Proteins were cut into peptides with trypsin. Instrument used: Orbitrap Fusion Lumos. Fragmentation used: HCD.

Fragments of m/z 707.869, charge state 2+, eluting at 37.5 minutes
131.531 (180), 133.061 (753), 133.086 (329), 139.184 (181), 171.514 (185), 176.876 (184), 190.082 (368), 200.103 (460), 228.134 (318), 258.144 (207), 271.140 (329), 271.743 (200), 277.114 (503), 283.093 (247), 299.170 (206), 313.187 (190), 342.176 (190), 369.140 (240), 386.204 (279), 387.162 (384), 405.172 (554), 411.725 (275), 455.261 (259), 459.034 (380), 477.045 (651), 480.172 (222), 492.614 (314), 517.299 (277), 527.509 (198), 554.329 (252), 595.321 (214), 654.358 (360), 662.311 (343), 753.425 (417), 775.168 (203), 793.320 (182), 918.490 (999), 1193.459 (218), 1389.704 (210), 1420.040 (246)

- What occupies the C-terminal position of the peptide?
  Asparagine, symbol N.

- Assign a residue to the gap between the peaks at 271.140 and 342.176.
  The spacing comes out at 71.036. That corresponds to alanine (A), residue mass 71.037.

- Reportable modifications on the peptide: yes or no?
  No modifications to list.

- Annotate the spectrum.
  m/z 133.061: y1+
m/z 405.172: y4+
m/z 277.114: y3+
m/z 200.103: b2+
m/z 753.425: b8+
m/z 387.162: y4-H2O+
m/z 190.082: y2+
m/z 654.358: b7+
m/z 662.311: y7+
m/z 271.140: b3+
m/z 386.204: int. QAVS
m/z 455.261: b5+
m/z 258.144: int. AVS
m/z 299.170: int. QAV
m/z 313.187: int. ALQ
m/z 342.176: b4+

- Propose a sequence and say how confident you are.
  AQAALQAVSAVQSGN (99%)

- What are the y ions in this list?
  y1, y2, y3, y4 and y7.

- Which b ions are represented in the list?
  b2, b3, b4, b5, b7 and b8.